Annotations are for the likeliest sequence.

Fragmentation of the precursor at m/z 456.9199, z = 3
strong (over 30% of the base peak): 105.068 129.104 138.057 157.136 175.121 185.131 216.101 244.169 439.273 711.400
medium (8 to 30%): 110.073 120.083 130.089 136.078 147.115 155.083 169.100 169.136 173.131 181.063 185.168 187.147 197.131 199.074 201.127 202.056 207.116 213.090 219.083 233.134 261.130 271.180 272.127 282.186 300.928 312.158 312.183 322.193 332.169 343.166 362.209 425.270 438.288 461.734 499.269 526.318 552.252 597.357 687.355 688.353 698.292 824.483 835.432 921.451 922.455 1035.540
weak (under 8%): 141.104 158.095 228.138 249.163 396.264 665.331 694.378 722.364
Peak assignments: 175.121: y1+ | 711.400: y6+ | 216.101: b2+ | 824.483: y7+ | 597.357: y5+ | 526.318: y4+ | 425.270: y3+ | 110.073: Imm-H | 312.183: y2+ | 199.074: b2-NH3+ | 158.095: y1-NH3+ | 694.378: y6-NH3+
Rank 1: SQETVINATLHR (99%)
Modifications: none
Calculated monoisotopic mass: 1367.7157 Da
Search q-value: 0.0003
Precursor neutral mass: 1367.738 Da
Order taken from the database: S1-Q2, E3-V5
Further peaks fit a co-eluting peptide: IAM(ox)LSFSTHGSAK [z=3] - 147.115: y1+ | 185.131: b2+ | 332.169: b3+ | 362.209: y4+ | 499.269: y5+ | 687.355: y7+ | 921.451: y9+

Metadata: Conditions of this sample: material: bacterial cells; medium: meat simulation medium; time: exponential growth phase. Protease for the digest: trypsin. These are HCD spectra acquired on Q Exactive HF-X.